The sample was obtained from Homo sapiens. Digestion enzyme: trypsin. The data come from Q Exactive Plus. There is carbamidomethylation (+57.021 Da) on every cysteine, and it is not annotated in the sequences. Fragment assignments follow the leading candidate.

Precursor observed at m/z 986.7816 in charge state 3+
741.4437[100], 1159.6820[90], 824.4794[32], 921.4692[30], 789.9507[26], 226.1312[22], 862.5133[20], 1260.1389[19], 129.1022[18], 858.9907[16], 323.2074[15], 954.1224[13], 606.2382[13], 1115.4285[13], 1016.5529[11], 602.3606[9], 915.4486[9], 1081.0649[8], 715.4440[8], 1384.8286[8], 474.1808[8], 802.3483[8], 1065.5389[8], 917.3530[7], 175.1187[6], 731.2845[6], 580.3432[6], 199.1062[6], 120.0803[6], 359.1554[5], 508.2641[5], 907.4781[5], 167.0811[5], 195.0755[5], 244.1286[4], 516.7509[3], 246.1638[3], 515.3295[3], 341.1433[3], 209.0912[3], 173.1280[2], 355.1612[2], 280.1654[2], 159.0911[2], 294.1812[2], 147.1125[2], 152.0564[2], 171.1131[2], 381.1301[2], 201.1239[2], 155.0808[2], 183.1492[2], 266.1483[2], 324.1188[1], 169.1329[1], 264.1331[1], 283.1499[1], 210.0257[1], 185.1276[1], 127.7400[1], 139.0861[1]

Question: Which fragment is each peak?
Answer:
immonium F	120.0803
immonium W	159.0911
PT-CO internal	171.1131
TV-CO internal	173.1280
y1	175.1187
IA internal	185.1276
PT internal	199.1062
TV internal	201.1239
b2	244.1286
PPK internal	323.2074
b3-H2O	341.1433
b3	359.1554
b4	474.1808
y5	515.3295
y11²⁺	580.3432
y6	602.3606
y7	715.4440
b6	731.2845
y14²⁺	741.4437
y16-H3PO4²⁺	824.4794
y8	862.5133
b7	917.3530
precursor-H3PO4³⁺	954.1224
y19-H3PO4²⁺	1065.5389
b9-H3PO4	1115.4285
y11	1159.6820
y13	1384.8286

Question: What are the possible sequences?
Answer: DKDDQEWES(+79.97)PS(+79.97)PPKPTVFISGVIAR
Posterior probability: 99%

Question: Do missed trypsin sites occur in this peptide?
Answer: 1 (after K2).

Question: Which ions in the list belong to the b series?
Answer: b2, b3, b4, b6 and b7.

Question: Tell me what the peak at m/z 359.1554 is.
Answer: The ion b3 gives the peak at m/z 359.1554; it corresponds to the first 3 residues (DKD), charge 1+.

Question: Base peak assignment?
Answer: The peak at m/z 741.4437 is the ion y14²⁺, which here means the last 14 residues (PPKPTVFISGVIAR), charge 2+.